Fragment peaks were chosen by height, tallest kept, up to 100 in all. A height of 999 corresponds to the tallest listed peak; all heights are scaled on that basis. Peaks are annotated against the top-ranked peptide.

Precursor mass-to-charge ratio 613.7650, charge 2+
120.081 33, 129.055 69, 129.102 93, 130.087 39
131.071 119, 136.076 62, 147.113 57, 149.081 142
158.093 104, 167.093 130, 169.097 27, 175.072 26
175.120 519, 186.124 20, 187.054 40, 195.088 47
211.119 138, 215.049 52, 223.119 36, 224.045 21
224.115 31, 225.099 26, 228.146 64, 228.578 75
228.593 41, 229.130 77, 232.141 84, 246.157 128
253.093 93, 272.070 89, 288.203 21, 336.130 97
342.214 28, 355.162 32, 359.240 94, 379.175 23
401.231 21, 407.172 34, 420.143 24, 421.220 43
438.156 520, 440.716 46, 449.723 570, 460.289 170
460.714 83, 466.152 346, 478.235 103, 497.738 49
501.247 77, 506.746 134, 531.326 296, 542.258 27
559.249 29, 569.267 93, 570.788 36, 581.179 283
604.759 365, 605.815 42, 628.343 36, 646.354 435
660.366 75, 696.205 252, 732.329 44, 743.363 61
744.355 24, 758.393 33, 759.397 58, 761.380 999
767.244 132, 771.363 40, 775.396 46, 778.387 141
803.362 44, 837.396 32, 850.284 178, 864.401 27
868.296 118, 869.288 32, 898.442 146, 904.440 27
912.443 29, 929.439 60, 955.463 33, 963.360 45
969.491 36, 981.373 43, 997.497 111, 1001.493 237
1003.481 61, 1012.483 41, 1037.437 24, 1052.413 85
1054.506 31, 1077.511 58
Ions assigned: 175.12 [y1 +R], 246.16 [y2 +A], 359.24 [y3 +L], 460.29 [y4 +T], 531.33 [y5 +A], 646.35 [y6 +D], 761.38 [y7 +D], 898.44 [y8 +H], 449.72 [y8++], 955.46 [y9 +G], 478.24 [y9++], 1012.48 [y10 +G], 506.75 [y10++], 215.05 [b2 +C(pyrocam)A], 272.07 [b3 +G], 466.15 [b5 +GH], 581.18 [b6 +D], 696.21 [b7 +D], 767.24 [b8 +A], 868.30 [b9 +T], 981.37 [b10 +L], 1052.41 [b11 +A], 158.09 [y1-NH3], 228.15 [y2-H2O], 229.13 [y2-NH3], 342.21 [y3-NH3], 628.34 [y6-H2O], 743.36 [y7-H2O], 744.36 [y7-NH3], 440.72 [y8-H2O++], 497.74 [y10-H2O++], 850.28 [b9-H2O], 963.36 [b10-H2O], 187.05 [a2], 438.16 [a5], 604.76 [prec-H2O++], 167.09 [int(GH-CO)], 195.09 [int(GH)], 225.10 [int(HD-CO)], 253.09 [int(HD)]
Ranked matches:
1. C(pyrocam)AGGHDDATLAR, probability 0.75
2. something else, probability 0.25

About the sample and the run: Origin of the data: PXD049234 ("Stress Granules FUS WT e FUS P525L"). The sample analysed here came from Homo sapiens. The sample: material: stress granule immunoprecipitate; genotype: FUS P525L; treatment: anti-GFP pull-down (GFP-G3BP1); stress: sodium arsenite 0.5 mM. Protease used: trypsin. The fragmentation method was HCD, and the measurements were made on Orbitrap Exploris 480.